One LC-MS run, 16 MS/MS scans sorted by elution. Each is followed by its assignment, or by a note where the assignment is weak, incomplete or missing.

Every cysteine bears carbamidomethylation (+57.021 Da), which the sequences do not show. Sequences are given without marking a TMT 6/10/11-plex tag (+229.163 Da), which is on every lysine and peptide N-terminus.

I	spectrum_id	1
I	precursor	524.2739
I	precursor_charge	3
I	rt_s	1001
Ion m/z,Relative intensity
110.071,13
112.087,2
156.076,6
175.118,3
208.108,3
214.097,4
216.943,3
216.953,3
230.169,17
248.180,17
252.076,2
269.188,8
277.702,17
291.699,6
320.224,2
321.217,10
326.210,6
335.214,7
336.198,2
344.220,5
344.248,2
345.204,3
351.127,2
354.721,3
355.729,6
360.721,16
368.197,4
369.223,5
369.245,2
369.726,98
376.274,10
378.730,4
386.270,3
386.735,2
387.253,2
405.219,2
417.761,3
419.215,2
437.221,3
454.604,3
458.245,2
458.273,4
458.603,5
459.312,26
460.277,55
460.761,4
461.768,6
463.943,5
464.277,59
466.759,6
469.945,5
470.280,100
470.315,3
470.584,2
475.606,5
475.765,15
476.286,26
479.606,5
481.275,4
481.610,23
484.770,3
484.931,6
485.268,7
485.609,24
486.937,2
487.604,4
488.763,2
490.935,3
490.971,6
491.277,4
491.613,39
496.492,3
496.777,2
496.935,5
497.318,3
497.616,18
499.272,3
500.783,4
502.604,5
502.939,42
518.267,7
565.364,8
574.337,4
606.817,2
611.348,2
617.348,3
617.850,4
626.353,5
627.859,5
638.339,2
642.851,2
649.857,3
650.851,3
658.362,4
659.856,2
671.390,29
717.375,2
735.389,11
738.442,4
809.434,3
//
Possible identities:
1) RPVSS(ph)PDM(ox)K - fair
2) RPVS(ph)SPDM(ox)K - speculative
Too few site-determining ions to place the modification firmly.
Observed mass: 1569.800 Da
Assignments for the leading candidate: immonium R-NH3 112.09; whole tag 230.17; b3++ 291.70; b4-H2O++ 326.21; b4++ 335.21; y4-CH4SO++ 336.20; y4++ 368.20; b5-H3PO4++ 369.73; y1 376.27; b1 386.27; y2-CH4SO 459.31; b7-H3PO4++ 475.77; p-H3PO4+++ 491.61; p-CH4SO+++ 502.94; p-H2O+++ 518.27; b3-NH3 565.36; y3-CH4SO 574.34; y3 638.34; y4-CH4SO 671.39; y4-H2O 717.38; y4 735.39; b5-H3PO4 738.44

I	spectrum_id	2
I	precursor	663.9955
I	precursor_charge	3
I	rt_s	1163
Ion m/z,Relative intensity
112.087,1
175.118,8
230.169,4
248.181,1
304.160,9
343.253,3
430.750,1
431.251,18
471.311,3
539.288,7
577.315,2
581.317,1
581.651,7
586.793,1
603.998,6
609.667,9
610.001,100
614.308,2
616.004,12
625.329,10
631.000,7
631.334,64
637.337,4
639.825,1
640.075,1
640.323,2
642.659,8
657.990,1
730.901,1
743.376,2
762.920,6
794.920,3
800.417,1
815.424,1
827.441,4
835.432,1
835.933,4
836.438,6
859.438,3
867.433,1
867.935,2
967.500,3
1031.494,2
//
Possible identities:
1) LQM(ox)QS(ph)TDAKEER - good
PTMs: oxidation on M3 and phosphorylation on S5
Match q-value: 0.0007
Observed mass: 1988.965 Da
Assignments: immonium R-NH3 112.09; y1 175.12; whole tag 230.17; y2 304.16; b1 343.25; y5++ 431.25; b2 471.31; y7++ 539.29; p-H3PO4+++ 631.33; p-CH4SO+++ 642.66; p-H2O+++ 657.99; b10-H3PO4++ 794.92; b5-H3PO4 815.42; b11-H3PO4++ 859.44; b7-H3PO4 1031.49

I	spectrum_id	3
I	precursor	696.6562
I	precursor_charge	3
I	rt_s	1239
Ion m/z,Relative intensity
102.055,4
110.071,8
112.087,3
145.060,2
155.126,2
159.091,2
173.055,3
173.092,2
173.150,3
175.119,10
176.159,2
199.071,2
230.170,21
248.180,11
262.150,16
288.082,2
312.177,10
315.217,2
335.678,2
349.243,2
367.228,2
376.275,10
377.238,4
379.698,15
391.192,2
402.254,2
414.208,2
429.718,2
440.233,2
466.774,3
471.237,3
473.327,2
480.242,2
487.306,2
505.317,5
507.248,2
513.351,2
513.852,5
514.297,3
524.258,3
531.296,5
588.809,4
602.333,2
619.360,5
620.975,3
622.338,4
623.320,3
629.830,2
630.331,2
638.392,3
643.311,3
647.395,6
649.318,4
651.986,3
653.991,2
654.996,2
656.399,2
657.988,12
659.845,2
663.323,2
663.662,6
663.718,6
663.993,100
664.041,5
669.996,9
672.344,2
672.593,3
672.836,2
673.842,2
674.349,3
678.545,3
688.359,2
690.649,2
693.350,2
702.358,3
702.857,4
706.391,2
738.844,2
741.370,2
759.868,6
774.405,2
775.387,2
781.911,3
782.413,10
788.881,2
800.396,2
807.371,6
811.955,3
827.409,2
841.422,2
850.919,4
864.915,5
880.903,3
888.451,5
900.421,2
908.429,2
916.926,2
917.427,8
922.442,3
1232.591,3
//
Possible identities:
1) FHSSSTTWS(ph)PNRESR - good
PTMs: phosphorylation on S9
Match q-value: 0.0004
Observed mass: 2086.947 Da
Assignments: immonium E 102.06; immonium H 110.07; immonium R-NH3 112.09; immonium W 159.09; y1 175.12; whole tag 230.17; y2 262.15; b4-H2O++ 335.68; a1 349.24; b1 377.24; y6++ 379.70; y3 391.19; y7-H3PO4++ 414.21; b6-H2O++ 429.72; b7-H2O++ 480.24; y8-H3PO4++ 507.25; b2 514.30; p-H3PO4+++ 663.99; b4 688.36; p-H2O+++ 690.65; y13-H3PO4++ 738.84; b5 775.39; b12-H3PO4++ 800.40; y14-H3PO4++ 807.37; y7-H3PO4 827.41; b13-H3PO4++ 864.92; b14-H3PO4++ 908.43; b9-H3PO4 1232.59

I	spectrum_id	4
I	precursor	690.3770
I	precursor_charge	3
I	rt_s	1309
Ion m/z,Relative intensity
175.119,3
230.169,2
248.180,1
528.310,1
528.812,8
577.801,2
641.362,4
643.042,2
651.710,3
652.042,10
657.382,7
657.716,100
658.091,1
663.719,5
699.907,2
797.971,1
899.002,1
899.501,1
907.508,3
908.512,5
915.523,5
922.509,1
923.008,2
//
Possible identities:
1) KS(ph)REDLSAAPVTTR - good
PTMs: phosphorylation on S2
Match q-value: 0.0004
Observed mass: 2068.109 Da
Assignments: y1 175.12; whole tag 230.17; b5-H3PO4++ 528.81; b5++ 577.80; p-H3PO4+++ 657.72; b9-H3PO4++ 699.91; b11-H3PO4++ 797.97; b13-H3PO4++ 899.00; b13-H3PO4++ isotope 899.50; y9 915.52

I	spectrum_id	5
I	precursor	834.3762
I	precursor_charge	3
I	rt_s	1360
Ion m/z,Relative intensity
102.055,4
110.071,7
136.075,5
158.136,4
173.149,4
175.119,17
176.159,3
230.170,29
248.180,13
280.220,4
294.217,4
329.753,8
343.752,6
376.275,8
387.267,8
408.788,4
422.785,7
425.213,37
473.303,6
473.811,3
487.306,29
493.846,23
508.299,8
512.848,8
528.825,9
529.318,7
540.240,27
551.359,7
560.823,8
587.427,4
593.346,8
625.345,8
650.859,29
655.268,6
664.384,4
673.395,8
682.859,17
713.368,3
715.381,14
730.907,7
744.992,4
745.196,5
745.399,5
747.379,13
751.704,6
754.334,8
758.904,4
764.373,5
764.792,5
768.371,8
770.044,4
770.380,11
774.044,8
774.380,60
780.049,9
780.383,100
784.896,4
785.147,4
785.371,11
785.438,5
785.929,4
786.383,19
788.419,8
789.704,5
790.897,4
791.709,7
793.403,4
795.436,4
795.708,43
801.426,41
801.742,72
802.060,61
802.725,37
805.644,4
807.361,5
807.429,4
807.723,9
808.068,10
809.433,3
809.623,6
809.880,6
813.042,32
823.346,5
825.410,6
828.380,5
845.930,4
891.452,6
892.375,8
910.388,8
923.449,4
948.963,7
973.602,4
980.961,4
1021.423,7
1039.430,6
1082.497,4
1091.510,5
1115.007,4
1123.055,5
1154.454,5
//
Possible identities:
1) KVSAEM(ox)EDESS(ph)VDDSYR - good
2) KVSAEM(ox)EDES(ph)SVDDSYR - speculative
Too few site-determining ions to place the modification firmly.
PTMs: oxidation on M6 and phosphorylation on S11
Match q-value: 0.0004
Observed mass: 2500.107 Da
Assignments for the leading candidate: immonium E 102.06; immonium Y 136.08; y1 175.12; whole tag 230.17; b1++ 294.22; b2++ 343.75; b3++ 387.27; b4++ 422.79; y3 425.21; b5++ 487.31; y4 540.24; b6++ 560.82; b1 587.43; b7++ 625.35; y5 655.27; b8++ 682.86; b9++ 747.38; y6 754.33; b10++ 790.90; p-CH4SO+++ 813.04; b11-H3PO4++ 825.41; y8-H3PO4 910.39; b5 973.60; y9-H3PO4 1039.43; b16-H3PO4++ 1115.01; y10-H3PO4 1154.45

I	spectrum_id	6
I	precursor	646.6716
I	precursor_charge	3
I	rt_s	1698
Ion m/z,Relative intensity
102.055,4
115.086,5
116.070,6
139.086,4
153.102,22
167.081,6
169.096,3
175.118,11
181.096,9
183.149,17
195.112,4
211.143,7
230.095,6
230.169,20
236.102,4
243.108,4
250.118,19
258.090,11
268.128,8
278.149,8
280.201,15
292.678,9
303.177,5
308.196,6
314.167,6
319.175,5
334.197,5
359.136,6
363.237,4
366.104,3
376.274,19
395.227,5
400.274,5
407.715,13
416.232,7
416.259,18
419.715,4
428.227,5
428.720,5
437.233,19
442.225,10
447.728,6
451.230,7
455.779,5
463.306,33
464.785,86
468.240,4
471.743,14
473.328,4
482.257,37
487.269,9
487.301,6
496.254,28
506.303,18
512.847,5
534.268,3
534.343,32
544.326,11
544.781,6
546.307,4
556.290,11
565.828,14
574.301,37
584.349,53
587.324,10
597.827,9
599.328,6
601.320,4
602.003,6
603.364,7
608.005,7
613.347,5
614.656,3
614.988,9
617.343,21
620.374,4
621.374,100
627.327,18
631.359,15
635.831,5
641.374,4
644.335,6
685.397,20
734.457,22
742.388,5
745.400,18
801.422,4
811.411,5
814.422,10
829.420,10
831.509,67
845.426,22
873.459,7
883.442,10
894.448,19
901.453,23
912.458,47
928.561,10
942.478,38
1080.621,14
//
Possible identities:
1) GEASAPST(ph)PPISASK - good
PTMs: phosphorylation on T8
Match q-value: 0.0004
Observed mass: 1936.993 Da
Assignments: immonium E 102.06; int AP 169.10; int PI-CO 183.15; int PP 195.11; int PI 211.14; whole tag 230.17; int PPI 308.20; int PST(ph) 366.10; y1 376.27; int PPIS 395.23; b2 416.23; y6++ 416.26; y7-H2O++ 455.78; y2 463.31; y7++ 464.79; b3 487.27; y8-H3PO4++ 506.30; y3 534.34; a4 546.31; b4-H2O 556.29; b4 574.30; y4-H2O 603.36; y4 621.37; b5-H2O 627.33; y5 734.46; b6 742.39; a7 801.42; b7-H2O 811.41; b7 829.42; y6 831.51; b8-H3PO4 912.46; y7 928.56

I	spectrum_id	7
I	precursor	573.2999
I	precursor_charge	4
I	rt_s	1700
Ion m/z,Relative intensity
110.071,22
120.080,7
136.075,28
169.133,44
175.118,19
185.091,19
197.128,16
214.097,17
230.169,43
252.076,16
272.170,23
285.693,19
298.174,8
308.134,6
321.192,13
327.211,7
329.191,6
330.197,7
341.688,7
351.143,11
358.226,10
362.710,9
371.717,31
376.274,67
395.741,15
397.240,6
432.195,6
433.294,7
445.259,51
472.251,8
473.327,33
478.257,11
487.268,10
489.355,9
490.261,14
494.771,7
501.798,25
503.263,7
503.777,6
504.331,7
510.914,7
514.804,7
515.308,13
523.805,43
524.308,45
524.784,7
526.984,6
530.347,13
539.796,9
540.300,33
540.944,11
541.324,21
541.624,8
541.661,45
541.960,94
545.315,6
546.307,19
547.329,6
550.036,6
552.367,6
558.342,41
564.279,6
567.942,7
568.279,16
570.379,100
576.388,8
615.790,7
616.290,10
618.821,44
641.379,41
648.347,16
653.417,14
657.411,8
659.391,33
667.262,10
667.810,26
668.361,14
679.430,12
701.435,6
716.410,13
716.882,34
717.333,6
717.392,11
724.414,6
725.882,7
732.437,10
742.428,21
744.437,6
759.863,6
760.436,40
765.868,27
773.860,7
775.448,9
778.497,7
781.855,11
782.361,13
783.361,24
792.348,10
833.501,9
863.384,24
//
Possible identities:
1) QSLTTPVTEESHT(ph)PPK - firm
PTMs: phosphorylation on T13
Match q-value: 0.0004
Observed mass: 2289.170 Da
Assignments: immonium H 110.07; whole tag 230.17; y3++ 285.69; int TPV 298.17; y4-H3PO4++ 327.21; b1 358.23; y1 376.27; y5-H3PO4++ 395.74; b2 445.26; y2 473.33; y7-H3PO4++ 503.78; y11+++ 510.91; a3 530.35; y3-H2O 552.37; b3 558.34; y3 570.38; y9-H3PO4++ 618.82; b4-H2O 641.38; y4-H3PO4 653.42; b4 659.39; y9++ 667.81; y10-H3PO4++ 668.36; y11-H3PO4++ 716.88; a5 732.44; b5-H2O 742.43; b5 760.44; y11++ 765.87

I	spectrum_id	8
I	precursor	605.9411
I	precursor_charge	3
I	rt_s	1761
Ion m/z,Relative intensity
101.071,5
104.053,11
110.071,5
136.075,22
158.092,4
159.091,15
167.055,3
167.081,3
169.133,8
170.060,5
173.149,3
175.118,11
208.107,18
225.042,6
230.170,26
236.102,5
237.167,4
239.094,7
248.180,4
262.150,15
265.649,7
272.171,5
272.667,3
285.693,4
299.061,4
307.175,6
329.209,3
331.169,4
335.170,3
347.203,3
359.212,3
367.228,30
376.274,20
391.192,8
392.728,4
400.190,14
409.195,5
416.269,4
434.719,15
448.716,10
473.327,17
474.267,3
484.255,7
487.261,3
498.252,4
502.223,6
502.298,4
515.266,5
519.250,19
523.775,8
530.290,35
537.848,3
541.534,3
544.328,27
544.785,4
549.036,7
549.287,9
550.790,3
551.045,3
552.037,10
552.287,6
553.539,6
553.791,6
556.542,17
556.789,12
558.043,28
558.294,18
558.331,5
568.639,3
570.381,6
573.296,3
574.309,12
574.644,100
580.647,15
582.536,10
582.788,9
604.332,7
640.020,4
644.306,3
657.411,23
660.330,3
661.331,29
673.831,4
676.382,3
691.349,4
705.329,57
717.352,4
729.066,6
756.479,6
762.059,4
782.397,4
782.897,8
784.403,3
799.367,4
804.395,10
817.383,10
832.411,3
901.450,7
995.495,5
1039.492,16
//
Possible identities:
1) HYMSS(ph)PVWQESR - fair
2) HYMS(ph)SPVWQESR - speculative
Too few site-determining ions to place the modification firmly.
Observed mass: 1814.801 Da
Assignments for the leading candidate: immonium Q 101.07; immonium M 104.05; immonium H 110.07; immonium Y 136.08; y1-NH3 158.09; immonium W 159.09; y1 175.12; whole tag 230.17; y2 262.15; b2++ 265.65; b3++ 331.17; b1 367.23; y3 391.19; b5-H3PO4++ 409.20; y4-NH3 502.22; a2 502.30; y4 519.25; b2 530.29; b3 661.33; y5 705.33; y6 804.40; b5-H3PO4 817.38; y7 901.45

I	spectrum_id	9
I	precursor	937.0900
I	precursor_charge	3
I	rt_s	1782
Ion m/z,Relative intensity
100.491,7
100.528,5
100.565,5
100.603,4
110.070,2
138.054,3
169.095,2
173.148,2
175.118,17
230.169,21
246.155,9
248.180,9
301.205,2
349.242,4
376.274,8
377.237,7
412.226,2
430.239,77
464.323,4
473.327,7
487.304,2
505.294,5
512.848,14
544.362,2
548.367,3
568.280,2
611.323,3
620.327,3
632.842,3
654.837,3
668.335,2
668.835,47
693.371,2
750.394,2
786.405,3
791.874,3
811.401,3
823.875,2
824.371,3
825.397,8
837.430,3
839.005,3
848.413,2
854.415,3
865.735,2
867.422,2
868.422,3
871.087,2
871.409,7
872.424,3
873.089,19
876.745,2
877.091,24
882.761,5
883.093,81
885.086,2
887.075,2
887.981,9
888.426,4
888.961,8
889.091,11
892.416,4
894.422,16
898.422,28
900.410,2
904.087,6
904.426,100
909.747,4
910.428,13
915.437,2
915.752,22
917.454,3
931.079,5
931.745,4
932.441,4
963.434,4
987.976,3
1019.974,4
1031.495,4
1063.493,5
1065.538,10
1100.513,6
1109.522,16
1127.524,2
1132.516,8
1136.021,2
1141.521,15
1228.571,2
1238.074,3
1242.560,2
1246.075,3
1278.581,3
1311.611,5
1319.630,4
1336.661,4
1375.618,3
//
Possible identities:
1) FQSTGSLDRDPSEM(ox)ELSSS(ph)PSAR - good
PTMs: oxidation on M14 and phosphorylation on S19
Observed mass: 2808.248 Da
Assignments: y1 175.12; whole tag 230.17; y2 246.16; a1 349.24; b1 377.24; y4-H2O 412.23; y4 430.24; b2 505.29; b9++ 611.32; b10++ 668.84; b4 693.37; b5 750.39; y8-H3PO4 786.41; y15-H3PO4++ 823.88; y15-H3PO4++ isotope 824.37; b13++ 825.40; b6 837.43; p-H3PO4+++ 904.43; p-CH4SO+++ 915.75; p-H2O+++ 931.08; b15++ 963.43; b16++ 1019.97; b17++ 1063.49; b8 1065.54; b19-H3PO4++ 1141.52; b10-NH3 1319.63; b10 1336.66; y13-H3PO4 1375.62

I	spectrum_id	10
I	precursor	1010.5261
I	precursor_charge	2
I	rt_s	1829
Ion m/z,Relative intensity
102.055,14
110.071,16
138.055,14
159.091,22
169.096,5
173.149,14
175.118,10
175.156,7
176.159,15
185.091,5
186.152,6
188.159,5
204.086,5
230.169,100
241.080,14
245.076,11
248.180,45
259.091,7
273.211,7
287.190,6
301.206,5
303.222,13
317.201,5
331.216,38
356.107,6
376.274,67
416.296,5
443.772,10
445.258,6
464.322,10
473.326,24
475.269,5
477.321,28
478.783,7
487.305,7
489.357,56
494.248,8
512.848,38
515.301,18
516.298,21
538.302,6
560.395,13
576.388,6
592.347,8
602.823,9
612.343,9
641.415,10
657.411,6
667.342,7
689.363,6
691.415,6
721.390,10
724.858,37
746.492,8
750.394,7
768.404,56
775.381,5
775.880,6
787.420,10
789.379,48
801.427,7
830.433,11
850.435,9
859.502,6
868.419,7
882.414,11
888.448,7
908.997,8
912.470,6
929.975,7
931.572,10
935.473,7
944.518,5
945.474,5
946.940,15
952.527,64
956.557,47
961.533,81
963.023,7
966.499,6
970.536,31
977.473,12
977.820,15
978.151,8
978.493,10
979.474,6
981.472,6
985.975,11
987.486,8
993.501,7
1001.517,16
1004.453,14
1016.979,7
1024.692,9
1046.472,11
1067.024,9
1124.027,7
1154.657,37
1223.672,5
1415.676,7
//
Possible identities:
1) TPSPSS(ph)PTPPASDIK - fair
2) TPSPS(ph)SPTPPASDIK - speculative
Too few site-determining ions to place the modification firmly.
Observed mass: 2019.038 Da
Assignments for the leading candidate: whole tag 230.17; a1 303.22; b1 331.22; y1 376.27; y7++ 478.78; a3 487.31; y2 489.36; b3 515.30; y10-H3PO4++ 612.34; y4 691.42; b6-H3PO4 768.40; y6 859.50; y7 956.56; p-H3PO4++ 961.53; b8-H3PO4 966.50; p-H2O++ 1001.52; b8-H2O 1046.47; y9 1154.66; y10-H3PO4 1223.67

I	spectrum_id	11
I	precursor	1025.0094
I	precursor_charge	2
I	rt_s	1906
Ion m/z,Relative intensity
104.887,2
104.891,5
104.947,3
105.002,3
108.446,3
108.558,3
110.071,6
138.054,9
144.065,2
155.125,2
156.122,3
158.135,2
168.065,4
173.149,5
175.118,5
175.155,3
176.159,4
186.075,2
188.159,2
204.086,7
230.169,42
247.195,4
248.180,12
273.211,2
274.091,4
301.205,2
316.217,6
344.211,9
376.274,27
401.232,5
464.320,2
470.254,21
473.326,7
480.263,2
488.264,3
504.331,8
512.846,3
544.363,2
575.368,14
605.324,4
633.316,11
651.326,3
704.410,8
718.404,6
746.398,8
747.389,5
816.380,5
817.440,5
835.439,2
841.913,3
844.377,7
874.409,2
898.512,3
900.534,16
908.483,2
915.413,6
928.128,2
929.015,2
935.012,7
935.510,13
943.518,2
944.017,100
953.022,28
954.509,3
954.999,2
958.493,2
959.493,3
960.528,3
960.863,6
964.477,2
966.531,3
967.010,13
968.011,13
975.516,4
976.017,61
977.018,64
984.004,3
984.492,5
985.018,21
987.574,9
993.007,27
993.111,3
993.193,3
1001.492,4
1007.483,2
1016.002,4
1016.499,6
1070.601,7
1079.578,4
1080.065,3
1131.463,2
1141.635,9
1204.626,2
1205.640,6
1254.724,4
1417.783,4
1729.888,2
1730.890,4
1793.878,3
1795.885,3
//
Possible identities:
1) NGS(ph)YIAM(ox)SPVEAQK - firm
PTMs: phosphorylation on S3 and oxidation on M7
Observed mass: 2048.004 Da
Assignments: whole tag 230.17; a1 316.22; b1 344.21; y1 376.27; b2 401.23; b3-H3PO4 470.25; y2 504.33; y3 575.37; b4-H3PO4 633.32; y4 704.41; b5-H3PO4 746.40; y12-NH3++ 816.38; b6-H3PO4 817.44; b5 844.38; y6 900.53; b6 915.41; b7-H3PO4 964.48; p-H3PO4++ 976.02; p-CH4SO++ 993.01; p-H2O++ 1016.00; p-NH3++ 1016.50; y8-CH4SO 1070.60; b8-H2O 1131.46; y9-CH4SO 1141.64; y9 1205.64; y10-CH4SO 1254.72; y11-CH4SO 1417.78

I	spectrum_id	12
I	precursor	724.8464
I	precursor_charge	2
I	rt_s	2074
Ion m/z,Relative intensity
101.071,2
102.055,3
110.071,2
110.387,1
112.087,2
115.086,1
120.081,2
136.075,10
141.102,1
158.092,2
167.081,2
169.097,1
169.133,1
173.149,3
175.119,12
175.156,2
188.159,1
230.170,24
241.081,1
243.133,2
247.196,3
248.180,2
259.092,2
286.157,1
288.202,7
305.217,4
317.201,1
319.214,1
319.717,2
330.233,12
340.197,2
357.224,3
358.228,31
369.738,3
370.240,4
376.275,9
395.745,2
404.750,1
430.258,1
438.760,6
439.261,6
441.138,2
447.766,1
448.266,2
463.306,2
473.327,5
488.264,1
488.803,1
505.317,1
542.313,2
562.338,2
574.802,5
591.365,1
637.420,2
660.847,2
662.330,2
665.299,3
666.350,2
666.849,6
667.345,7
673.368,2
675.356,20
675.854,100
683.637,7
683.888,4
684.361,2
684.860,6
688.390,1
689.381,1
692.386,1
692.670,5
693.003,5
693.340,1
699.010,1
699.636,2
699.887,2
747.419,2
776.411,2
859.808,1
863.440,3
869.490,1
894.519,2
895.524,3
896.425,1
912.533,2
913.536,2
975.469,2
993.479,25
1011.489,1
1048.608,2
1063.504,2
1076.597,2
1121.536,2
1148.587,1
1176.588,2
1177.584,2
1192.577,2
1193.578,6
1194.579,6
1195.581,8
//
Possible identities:
1) QPSFSSMS(ph)LR - firm
PTMs: phosphorylation on S8
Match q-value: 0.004
Observed mass: 1447.678 Da
Assignments: immonium Q 101.07; immonium R-NH3 112.09; immonium F 120.08; y1-NH3 158.09; y1 175.12; whole tag 230.17; y2 288.20; a1 330.23; y3-H3PO4 357.22; b1 358.23; y4-H3PO4 488.26; b3 542.31; y6-H3PO4 662.33; p-H3PO4++ 675.85; b4 689.38; b5 776.41; b6 863.44; y8-H3PO4 896.43; y9-H3PO4 993.48; b8-H3PO4 1063.50; b9-H3PO4 1176.59; b9-H3PO4 isotope 1177.58

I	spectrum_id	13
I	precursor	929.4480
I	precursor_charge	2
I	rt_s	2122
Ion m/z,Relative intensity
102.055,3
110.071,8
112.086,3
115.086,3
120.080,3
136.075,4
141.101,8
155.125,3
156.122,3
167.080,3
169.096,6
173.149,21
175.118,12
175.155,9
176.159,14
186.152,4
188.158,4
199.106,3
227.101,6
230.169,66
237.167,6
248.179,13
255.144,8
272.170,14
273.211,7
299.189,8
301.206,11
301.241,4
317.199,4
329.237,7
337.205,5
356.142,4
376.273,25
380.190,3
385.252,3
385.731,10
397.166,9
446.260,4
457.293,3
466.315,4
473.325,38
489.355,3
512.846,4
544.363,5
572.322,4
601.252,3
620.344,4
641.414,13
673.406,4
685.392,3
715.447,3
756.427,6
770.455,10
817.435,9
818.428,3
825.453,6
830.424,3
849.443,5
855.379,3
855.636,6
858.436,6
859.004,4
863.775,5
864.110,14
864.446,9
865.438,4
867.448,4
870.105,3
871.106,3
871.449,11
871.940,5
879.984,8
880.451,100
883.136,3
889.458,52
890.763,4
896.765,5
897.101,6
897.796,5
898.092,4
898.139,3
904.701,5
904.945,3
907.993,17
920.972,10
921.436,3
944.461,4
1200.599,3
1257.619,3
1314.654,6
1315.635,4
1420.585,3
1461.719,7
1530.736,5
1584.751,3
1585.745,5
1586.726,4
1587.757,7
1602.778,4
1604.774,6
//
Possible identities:
1) S(ph)FGGGCQVAQTALPR - firm
PTMs: phosphorylation on S1
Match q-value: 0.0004
Observed mass: 1856.881 Da
Assignments: immonium R-NH3 112.09; immonium F 120.08; y1 175.12; whole tag 230.17; y2-NH3 255.14; y2 272.17; y3 385.25; b1 397.17; b2-H3PO4 446.26; b3 601.25; y6 685.39; y7 756.43; p-H3PO4++ 880.45; y11 1200.60; y12 1257.62; y13 1314.65; y14 1461.72; b13 1586.73

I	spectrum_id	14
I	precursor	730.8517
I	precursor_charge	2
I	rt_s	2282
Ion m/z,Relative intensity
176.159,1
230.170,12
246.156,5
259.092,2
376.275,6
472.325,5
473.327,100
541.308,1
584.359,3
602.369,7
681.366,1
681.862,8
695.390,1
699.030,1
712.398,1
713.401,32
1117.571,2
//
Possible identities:
1) IFNELSS(ph)DAR - speculative
2) IFNELS(ph)SDAR - speculative
Too few site-determining ions to place the modification firmly.
Observed mass: 1459.689 Da
Assignments for the leading candidate: whole tag 230.17; y2 246.16; p-H3PO4++ 681.86; b8-H3PO4 1117.57

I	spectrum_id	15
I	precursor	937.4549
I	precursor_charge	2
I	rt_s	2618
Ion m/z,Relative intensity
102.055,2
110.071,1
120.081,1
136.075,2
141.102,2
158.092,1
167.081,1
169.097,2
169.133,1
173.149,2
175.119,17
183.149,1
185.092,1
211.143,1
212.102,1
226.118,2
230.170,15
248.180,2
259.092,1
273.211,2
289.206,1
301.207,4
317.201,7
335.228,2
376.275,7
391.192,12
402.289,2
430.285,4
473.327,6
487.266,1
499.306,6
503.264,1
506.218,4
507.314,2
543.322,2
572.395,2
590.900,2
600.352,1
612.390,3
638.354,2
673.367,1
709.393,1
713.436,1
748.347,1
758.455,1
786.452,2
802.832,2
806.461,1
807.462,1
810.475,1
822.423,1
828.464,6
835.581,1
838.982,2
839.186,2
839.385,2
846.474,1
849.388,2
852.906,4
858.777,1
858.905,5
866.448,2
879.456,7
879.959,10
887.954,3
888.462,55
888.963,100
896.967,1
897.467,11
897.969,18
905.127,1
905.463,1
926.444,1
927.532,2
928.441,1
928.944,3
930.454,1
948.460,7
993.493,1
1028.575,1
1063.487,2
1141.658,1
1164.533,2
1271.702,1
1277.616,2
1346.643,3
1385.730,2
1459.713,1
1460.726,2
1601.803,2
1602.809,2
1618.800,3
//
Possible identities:
1) SIS(ph)LTDVTLEDTDR - firm
PTMs: phosphorylation on S3
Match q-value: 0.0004
Observed mass: 1872.895 Da
Assignments: immonium E 102.06; y1-NH3 158.09; y1 175.12; whole tag 230.17; a1 289.21; b1 317.20; y3 391.19; a2 402.29; b2 430.29; b3-H3PO4 499.31; y4 506.22; b4-H3PO4 612.39; b5-H3PO4 713.44; y6 748.35; b6-H3PO4 828.46; y7 849.39; p-H3PO4++ 888.46; p-H3PO4++ isotope 888.96; b6 926.44; b7-H3PO4 927.53; p-H2O++ 928.44; p-NH3++ 928.94; y8-H2O 930.45; y8 948.46; b8-H3PO4 1028.58; y9 1063.49; b9-H3PO4 1141.66; y10 1164.53; y11 1277.62; y12-H3PO4 1346.64; b11-H3PO4 1385.73; y13-H3PO4 1459.71; b13-H3PO4 1601.80; b13-H3PO4 isotope 1602.81

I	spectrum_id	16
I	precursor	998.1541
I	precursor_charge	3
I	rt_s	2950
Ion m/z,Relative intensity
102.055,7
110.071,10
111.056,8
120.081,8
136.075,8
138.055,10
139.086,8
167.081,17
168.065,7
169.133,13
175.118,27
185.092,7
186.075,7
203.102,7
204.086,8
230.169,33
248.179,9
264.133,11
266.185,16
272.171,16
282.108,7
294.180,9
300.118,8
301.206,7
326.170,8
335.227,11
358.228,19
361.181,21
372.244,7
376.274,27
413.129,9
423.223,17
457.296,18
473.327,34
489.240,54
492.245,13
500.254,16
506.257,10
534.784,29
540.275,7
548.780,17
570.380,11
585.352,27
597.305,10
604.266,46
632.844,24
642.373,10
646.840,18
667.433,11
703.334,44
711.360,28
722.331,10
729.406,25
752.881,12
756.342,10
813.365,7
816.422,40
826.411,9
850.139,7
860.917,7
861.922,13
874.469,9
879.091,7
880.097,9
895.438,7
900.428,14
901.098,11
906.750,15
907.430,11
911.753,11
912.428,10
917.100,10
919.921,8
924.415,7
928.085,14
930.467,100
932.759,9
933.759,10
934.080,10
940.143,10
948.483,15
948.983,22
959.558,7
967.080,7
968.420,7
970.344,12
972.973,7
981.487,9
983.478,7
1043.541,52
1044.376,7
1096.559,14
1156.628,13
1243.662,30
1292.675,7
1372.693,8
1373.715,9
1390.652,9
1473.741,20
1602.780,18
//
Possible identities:
1) QVQGSSNS(ph)PPVETESLLNIVDQGER - fair
2) QVQGSS(ph)NSPPVETESLLNIVDQGER - speculative
Too few site-determining ions to place the modification firmly.
Observed mass: 2991.440 Da
Assignments for the leading candidate: immonium E 102.06; y1 175.12; whole tag 230.17; int PPV 294.18; int PVE 326.17; b1 358.23; y3 361.18; int PPVE 423.22; b2 457.30; y4 489.24; b3 585.35; y5 604.27; b4 642.37; y6 703.33; b5 729.41; y7 816.42; y17++ 948.48; y17++ isotope 948.98; y9 1043.54; b9-H3PO4 1096.56; y10 1156.63; y11 1243.66; b11-H3PO4 1292.68; y12 1372.69; b11 1390.65; y13 1473.74; y14 1602.78

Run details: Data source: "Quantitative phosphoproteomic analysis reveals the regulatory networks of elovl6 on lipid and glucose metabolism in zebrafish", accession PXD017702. The sample is from Danio rerio. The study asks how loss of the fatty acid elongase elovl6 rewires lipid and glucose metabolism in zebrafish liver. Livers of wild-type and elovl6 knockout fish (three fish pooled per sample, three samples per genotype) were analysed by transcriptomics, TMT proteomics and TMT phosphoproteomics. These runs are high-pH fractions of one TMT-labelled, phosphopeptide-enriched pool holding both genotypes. The sample: material: liver; extract: IMAC phosphopeptide enrichment; tmt mix: wild type and elovl6 knockout livers. Digestion enzyme: trypsin. Spectra were acquired by HCD fragmentation; the instrument was Q Exactive Plus.